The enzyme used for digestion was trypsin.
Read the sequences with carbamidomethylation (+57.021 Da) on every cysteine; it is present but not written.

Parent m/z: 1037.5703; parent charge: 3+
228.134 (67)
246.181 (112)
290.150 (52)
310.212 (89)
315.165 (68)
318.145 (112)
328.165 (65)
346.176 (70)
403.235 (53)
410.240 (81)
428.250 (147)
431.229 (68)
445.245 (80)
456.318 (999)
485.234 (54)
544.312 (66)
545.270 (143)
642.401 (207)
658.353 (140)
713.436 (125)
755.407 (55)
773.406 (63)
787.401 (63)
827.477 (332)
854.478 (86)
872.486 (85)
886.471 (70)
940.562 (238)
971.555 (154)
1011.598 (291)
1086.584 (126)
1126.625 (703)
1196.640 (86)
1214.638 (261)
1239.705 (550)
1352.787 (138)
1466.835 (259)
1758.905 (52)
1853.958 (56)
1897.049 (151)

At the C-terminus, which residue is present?
Lysine [K].

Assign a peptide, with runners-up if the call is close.
- EGKLPFTVVN(deam)GAPGYINLLDALNAWPLVK - 99%

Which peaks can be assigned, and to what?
{"246.181": "y2", "456.318": "y4", "642.401": "y5", "713.436": "y6", "827.477": "y7", "940.562": "y8", "1011.598": "y9", "1126.625": "y10", "1239.705": "y11", "1352.787": "y12", "1466.835": "y13", "1897.049": "y17", "315.165": "b3", "428.250": "b4", "872.486": "b8", "971.555": "b9", "1086.584": "b10", "1214.638": "b12", "1758.905": "b17", "410.240": "b4-H2O", "755.407": "b7-H2O", "854.478": "b8-H2O", "1196.640": "b12-H2O", "228.134": "IN internal", "310.212": "PLV internal", "318.145": "PGY internal", "328.165": "PFT-H2O internal", "346.176": "PFT internal", "431.229": "PGYI internal", "445.245": "PFTV internal", "544.312": "PFTVV internal", "545.270": "PGYIN internal", "658.353": "PGYINL internal"}

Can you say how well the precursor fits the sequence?
Compared with the calculated m/z (1037.5690), the error amounts to +1.2 ppm.

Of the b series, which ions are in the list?
b3, b4, b8, b9, b10, b12 and b17.

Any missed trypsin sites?
1, namely after K3.